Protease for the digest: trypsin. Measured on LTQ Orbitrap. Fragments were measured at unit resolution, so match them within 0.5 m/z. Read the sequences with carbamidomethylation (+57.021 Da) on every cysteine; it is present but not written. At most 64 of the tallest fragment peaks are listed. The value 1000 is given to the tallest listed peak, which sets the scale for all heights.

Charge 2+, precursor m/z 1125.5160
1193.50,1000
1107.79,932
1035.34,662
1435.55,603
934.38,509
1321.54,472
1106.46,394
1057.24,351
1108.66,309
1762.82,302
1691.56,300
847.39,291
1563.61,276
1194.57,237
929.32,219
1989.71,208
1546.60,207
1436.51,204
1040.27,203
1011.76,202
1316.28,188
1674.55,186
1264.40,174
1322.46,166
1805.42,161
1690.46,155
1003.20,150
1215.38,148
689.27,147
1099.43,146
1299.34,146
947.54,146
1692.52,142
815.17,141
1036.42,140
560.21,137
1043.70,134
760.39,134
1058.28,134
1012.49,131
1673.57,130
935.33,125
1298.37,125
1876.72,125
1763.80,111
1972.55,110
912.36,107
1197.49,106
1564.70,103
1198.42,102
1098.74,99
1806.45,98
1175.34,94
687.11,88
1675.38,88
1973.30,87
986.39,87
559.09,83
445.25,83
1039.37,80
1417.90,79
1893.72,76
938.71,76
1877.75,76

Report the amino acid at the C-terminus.
Lysine, written K.

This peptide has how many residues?
It has 22 residues.

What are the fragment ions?
mz,ion
445.25,y4
560.21,y5
689.27,y6
760.39,y7
847.39,y8
934.38,y9
1035.34,y10
1106.46,y11
1193.50,y12
1264.40,y13
1321.54,y14
1435.55,y15
1563.61,y16
1691.56,y17
1762.82,y18
1893.72,y19
947.54,y19^2
1011.76,y20^2
559.09,b5
687.11,b6
815.17,b7
929.32,b8
986.39,b9
1057.24,b10
1215.38,b12
1316.28,b13
1690.46,b17
1805.42,b18
1876.72,b19
1989.71,b20
1546.60,y16-NH3
1674.55,y17-NH3
912.36,b8-NH3
1039.37,b10-H2O
1040.27,b10-NH3
1197.49,b12-H2O
1298.37,b13-H2O
1299.34,b13-NH3
1673.57,b17-NH3 or y17-H2O
935.33,y9 isotope
1036.42,y10 isotope
1058.28,b10 isotope
1194.57,y12 isotope
1322.46,y14 isotope
1436.51,y15 isotope
1564.70,y16 isotope
1675.38,y17-NH3 isotope
1692.52,y17 isotope
1763.80,y18 isotope
1806.45,b18 isotope
1877.75,b19 isotope

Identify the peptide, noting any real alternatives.
1. VQEMAQQNGASATSSAEDALNK, probability 0.99

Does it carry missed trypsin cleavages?
None were missed.